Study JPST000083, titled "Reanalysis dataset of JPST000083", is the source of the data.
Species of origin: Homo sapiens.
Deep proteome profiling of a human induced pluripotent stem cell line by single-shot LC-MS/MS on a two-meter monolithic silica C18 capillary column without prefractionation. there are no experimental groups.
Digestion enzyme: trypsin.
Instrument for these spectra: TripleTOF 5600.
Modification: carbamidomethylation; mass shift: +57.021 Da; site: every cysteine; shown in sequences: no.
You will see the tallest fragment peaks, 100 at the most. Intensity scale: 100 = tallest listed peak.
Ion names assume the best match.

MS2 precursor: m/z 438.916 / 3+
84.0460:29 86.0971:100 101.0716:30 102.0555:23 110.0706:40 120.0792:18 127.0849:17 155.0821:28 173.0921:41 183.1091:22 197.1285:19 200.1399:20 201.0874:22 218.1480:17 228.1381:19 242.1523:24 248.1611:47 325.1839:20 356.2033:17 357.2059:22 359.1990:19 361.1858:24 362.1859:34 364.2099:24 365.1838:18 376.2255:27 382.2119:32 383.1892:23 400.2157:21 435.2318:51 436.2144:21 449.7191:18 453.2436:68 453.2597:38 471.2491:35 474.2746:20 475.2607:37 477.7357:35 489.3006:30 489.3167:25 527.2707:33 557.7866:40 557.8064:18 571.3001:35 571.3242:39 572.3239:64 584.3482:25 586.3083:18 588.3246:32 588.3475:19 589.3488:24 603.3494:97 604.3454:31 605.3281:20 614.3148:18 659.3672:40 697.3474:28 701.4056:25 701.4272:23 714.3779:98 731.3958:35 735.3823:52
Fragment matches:
- 248.1611: y2
- 376.2255: y3
- 489.3006: y4
- 603.3494: y5
- 731.3958: y6
- 228.1381: b2
- 400.2157: b4
- 471.2491: b5
- 584.3482: b6
- 359.1990: y3-17
- 586.3083: y5-17
- 714.3779: y6-17
- 357.2059: y6-18^2
- 382.2119: b4-18
- 383.1892: b4-17
- 453.2436: b5-18
- 101.0716: a1
- 200.1399: a2
- 84.0460: immonium Q-17
- 86.0971: immonium L/I
Proposed peptide: QVATALQNLQTK [secure, 99%]
Modifications: none | Calculated mass: 1313.7303 Da | Protein: Vinculin (VCL, P18206) | Location: 465-476 | Measured neutral mass: 1313.726 Da | Stretches of unproven order: Q1-V2, A3-T4, T11-K12